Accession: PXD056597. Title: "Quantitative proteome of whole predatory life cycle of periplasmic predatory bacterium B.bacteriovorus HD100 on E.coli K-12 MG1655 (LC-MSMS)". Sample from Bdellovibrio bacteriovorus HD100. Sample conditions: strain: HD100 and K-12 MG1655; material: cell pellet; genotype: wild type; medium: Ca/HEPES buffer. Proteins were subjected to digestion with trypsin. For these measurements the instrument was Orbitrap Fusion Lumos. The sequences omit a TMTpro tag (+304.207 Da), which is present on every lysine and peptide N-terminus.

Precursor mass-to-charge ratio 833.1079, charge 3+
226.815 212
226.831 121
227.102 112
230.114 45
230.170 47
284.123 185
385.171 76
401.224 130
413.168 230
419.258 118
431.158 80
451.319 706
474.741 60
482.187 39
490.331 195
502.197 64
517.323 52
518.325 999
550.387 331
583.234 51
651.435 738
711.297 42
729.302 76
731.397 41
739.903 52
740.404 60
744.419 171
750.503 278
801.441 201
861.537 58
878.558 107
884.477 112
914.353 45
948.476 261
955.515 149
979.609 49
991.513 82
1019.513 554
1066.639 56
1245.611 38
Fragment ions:
451.32 → y1 +K
550.39 → y2 +V
651.44 → y3 +T
750.50 → y4 +V
878.56 → y5 +Q
979.61 → y6 +T
1066.64 → y7 +S
739.90 → y11^2
419.26 → b2 +GG
518.33 → b3 +V
744.42 → b5 +PE
801.44 → b6 +G
948.48 → b7 +M(ox)
1019.51 → b8 +A
1245.61 → b10 +PE
861.54 → y5-17
731.40 → y11-17^2
884.48 → b7-64
955.52 → b8-64
490.33 → a3
991.51 → a8
227.10 → internal-PE
230.11 → internal-TQ
284.12 → internal-PEG
413.17 → internal-PEGE
431.16 → internal-PEGM(ox)
502.20 → internal-PEGM(ox)A
740.40 → y11^2 isotope
Hits:
* GGVPEGM(ox)APEGESTQVTVK, probability 0.99
Mods: oxidation on M7 | Theoretical neutral mass: 2496.3027 Da | Cleavages seen: 14 of 18 | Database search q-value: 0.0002 | Organism: Bdellovibrio bacteriovorus | Precursor neutral mass: 2496.302 Da